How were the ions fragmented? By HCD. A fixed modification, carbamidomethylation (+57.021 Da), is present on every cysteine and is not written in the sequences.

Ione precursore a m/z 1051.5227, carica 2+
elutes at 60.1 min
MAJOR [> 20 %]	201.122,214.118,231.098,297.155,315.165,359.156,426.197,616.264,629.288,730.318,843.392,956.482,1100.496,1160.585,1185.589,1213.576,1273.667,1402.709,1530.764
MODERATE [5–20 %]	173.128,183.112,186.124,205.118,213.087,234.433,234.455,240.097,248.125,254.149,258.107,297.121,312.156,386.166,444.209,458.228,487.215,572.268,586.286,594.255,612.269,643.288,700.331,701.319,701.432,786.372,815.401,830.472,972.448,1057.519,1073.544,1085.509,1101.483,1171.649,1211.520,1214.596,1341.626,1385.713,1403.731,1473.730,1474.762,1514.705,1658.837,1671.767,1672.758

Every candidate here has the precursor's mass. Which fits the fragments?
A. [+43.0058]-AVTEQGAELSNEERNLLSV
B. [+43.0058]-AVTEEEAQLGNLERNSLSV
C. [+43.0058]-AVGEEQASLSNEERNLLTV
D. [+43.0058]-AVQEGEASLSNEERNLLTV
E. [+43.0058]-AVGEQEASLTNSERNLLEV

A, peptide [+43.0058]-AVTEQGAELSNEERNLLSV.

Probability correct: 0.99
Annotation: 297.155 (b3-H2O), 214.118 (b2), 629.288 (b6), 426.197 (b4-H2O), 1530.764 (y14), 315.165 (b3), 359.156 (int TEQ), 231.098 (int TE), 1160.585 (y10), 1273.667 (y11), 1402.709 (y12), 201.122 (int VT), 1658.837 (y15), 444.209 (b4), 830.472 (y7), 700.331 (b7), 240.097 (int EQ-H2O), 386.166 (int EQGA), 701.432 (y6), 173.128 (int VT-CO), 612.269 (b6-NH3), 213.087 (int TE-H2O), 572.268 (b5), 1473.730 (y13), 1073.544 (y9), 205.118 (y2), 1672.758 (b15 iso1), 183.112 (int VT-H2O), 1385.713 (y12-NH3), 1671.767 (b15), 258.107 (int EQ), 186.124 (a2)